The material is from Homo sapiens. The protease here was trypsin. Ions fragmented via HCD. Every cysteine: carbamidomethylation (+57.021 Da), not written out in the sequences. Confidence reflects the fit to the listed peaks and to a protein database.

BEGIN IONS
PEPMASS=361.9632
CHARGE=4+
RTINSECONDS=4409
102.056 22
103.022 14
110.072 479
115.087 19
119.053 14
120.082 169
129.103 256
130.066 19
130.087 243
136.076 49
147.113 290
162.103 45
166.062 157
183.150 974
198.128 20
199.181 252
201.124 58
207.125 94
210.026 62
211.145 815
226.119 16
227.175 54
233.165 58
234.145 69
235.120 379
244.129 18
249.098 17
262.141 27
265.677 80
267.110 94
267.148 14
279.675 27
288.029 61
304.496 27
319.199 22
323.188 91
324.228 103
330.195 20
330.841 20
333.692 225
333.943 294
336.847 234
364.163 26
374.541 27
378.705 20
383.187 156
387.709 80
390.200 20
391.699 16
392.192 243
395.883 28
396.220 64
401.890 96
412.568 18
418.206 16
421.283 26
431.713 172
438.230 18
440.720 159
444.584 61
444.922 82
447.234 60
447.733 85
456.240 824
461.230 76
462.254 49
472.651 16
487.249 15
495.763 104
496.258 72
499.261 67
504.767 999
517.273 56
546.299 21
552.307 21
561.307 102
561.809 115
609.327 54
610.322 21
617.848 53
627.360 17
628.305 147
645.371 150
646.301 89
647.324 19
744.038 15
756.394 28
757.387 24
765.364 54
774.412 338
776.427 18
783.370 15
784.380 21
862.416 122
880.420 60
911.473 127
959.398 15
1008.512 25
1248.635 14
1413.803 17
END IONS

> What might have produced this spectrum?
LPLLPHEVRGADK (secure, 99%)

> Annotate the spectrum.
{"y1": 147.11, "y2": 262.14, "y4": 390.20, "y5": 546.30, "y6": 645.37, "y6++": 323.19, "y7": 774.41, "y7++": 387.71, "y8": 911.47, "y8++": 456.24, "y8+++": 304.50, "y9": 1008.51, "y9++": 504.77, "y9+++": 336.85, "y10++": 561.31, "y10+++": 374.54, "y11++": 617.85, "y12+++": 444.58, "y12++++": 333.69, "b2": 211.15, "b3": 324.23, "y1-H2O": 129.10, "y1-NH3": 130.09, "y2-H2O": 244.13, "y6-H2O": 627.36, "y7-H2O": 756.39, "y7-NH3": 757.39, "y7-H2O++": 378.71, "y8-H2O++": 447.23, "y8-NH3++": 447.73, "y9-H2O++": 495.76, "y9-NH3++": 496.26, "y10-H2O++": 552.31, "a2": 183.15, "int. LL-CO": 199.18, "int. PH-CO": 207.13, "int. LL": 227.18, "int. PH": 235.12, "int. HE-H2O": 249.10, "int. HE": 267.11, "int. PHE": 364.16, "int. PLLP": 421.28, "imm(E)": 102.06, "imm(H)": 110.07, "y12++++ 13C": 333.94, "y12+++ 13C": 444.92, "y10++ 13C": 561.81}